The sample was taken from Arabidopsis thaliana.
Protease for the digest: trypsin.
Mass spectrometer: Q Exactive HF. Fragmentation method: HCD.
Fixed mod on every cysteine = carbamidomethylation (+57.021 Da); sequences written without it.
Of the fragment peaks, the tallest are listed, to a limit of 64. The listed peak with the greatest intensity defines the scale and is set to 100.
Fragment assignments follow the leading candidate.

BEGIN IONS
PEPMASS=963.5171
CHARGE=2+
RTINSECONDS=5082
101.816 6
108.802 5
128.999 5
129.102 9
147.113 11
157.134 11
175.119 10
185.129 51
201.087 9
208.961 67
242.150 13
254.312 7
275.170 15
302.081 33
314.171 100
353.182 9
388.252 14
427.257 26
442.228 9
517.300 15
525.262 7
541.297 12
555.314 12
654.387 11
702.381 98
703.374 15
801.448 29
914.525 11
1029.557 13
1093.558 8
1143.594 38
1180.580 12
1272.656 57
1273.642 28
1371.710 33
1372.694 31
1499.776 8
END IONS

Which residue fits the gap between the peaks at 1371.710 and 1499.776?
The difference is 128.066, which corresponds to glutamine (Q), residue mass 128.059.

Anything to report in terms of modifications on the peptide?
None to report.

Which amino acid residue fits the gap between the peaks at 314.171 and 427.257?
Gap of 113.086 observed, consistent with residue mass 113.084 for leucine or isoleucine (L/I).

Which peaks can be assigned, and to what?
b3 = 314.171 | y6 = 702.381 | y11 = 1272.656 | b2 = 185.129 | y10 = 1143.594 | y12 = 1371.710 | y7 = 801.448 | b4 = 427.257 | y4 = 517.300 | y2 = 275.170 | y3 = 388.252 | internal LQ = 242.150 | y9 = 1029.557 | b5 = 555.314 | y1 = 147.113 | y8 = 914.525 | a2 = 157.134 | b6 = 654.387 | internal AELQ = 442.228 | internal AE = 201.087 | y1-H2O = 129.102 | y13 = 1499.776

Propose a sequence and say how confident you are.
* IAELQVENDLVGQELQK (99%)

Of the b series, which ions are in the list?
b2, b3, b4, b5 and b6.